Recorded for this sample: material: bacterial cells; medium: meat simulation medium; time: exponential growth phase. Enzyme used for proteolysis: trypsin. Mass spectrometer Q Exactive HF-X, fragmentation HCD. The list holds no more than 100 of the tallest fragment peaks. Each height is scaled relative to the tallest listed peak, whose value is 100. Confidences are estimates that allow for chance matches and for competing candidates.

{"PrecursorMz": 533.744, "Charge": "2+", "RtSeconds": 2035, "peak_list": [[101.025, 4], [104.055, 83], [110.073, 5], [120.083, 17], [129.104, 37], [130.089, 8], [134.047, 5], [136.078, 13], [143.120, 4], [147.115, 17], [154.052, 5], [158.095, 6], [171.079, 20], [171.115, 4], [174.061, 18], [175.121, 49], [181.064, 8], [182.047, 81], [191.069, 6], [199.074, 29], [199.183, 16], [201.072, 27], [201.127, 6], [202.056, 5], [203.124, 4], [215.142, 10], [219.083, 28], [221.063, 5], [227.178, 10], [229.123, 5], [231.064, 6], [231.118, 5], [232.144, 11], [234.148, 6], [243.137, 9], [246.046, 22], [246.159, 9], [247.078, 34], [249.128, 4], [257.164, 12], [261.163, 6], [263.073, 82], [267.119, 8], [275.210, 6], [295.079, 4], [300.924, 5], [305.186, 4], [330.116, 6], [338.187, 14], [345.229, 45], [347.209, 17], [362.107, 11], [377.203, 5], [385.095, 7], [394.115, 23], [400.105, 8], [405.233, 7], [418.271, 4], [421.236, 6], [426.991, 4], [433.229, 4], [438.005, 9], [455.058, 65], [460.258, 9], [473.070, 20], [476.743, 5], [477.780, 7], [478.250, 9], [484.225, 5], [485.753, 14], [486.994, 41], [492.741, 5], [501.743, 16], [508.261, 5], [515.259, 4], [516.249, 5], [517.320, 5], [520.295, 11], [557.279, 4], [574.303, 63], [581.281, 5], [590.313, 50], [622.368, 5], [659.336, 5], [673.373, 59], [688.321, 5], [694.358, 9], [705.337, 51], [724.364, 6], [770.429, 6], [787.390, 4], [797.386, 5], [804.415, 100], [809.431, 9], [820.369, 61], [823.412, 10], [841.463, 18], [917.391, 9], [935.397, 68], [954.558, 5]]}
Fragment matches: 175.12 y1; 345.23 y3; 460.26 y4; 574.30 y5; 673.37 y6; 804.42 y7; 263.07 b2; 394.12 b3; 158.10 y1-NH3; 557.28 y5-NH3; 787.39 y7-NH3; 199.07 b2-CH4SO; 330.12 b3-CH4SO; 501.74 prec-CH4SO++; 104.06 imm M
Proposed peptides:
- DM[Oxidation]MVNDGIR [very high, 99%]
Mods: oxidation on M2 | Chemical formula: C41H71N13O16S2 | Share of listed intensity explained: 34% | Backbone bonds with an ion: 6 of 8 | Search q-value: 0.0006 | Measured neutral mass: 1065.473 Da